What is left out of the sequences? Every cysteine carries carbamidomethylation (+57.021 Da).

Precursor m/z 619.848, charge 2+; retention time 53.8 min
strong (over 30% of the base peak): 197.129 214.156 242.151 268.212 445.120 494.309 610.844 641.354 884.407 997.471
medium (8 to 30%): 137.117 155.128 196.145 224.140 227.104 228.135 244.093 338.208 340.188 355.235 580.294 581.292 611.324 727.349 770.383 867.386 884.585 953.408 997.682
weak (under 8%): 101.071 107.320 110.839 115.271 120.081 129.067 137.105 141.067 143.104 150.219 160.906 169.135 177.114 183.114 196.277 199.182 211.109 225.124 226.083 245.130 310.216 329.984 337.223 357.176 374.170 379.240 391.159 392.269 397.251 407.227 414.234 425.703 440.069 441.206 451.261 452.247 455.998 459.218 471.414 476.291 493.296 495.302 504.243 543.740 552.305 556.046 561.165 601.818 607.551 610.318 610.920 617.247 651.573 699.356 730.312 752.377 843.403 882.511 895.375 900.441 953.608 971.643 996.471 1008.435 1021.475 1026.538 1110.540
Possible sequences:
1. QLLNEFPELK(+8.01), 99%
Calculated mass: 1237.6798 Da
Share of listed intensity explained: 52%
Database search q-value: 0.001
Species: Escherichia coli
Observed mass: 1237.681 Da
Residues whose order the peaks leave open: Q1-L2, N4-F6
Peak annotations: 494.309: y4+ | 214.156: a2+ | 610.844: precursor-H2O++ | 268.212: y2+ | 242.151: b2+ | 155.128: y1+ | 224.140: b2-H2O+ | 227.104: int(PE) | 340.188: int(PEL) | 581.292: b5-NH3+ | 338.208: b3-NH3+ | 244.093: int(NE) | 228.135: int(LN) | 137.117: y1-H2O+ | 355.235: b3+ | 225.124: b2-NH3+ | 357.176: int(LNE) | 391.159: int(NEF) | 374.170: int(EFP) | 397.251: y3+ | 476.291: y4-H2O+ | 337.223: b3-H2O+ | 101.071: a1+ | 379.240: y3-H2O+ | 120.081: immonium F | 226.083: int(NE-H2O) | 504.243: int(LNEF) | 245.130: int(FP)

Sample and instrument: In terms of species, the sample is from Escherichia coli. SILAC-labelled E. coli lysates were enriched for proteins binding immobilised promoter DNA versus scrambled DNA, digested and analysed by LC-MS/MS on an LTQ Orbitrap Elite. Proteins were proteolysed with trypsin. Fragmentation: HCD; instrument: LTQ Orbitrap Elite.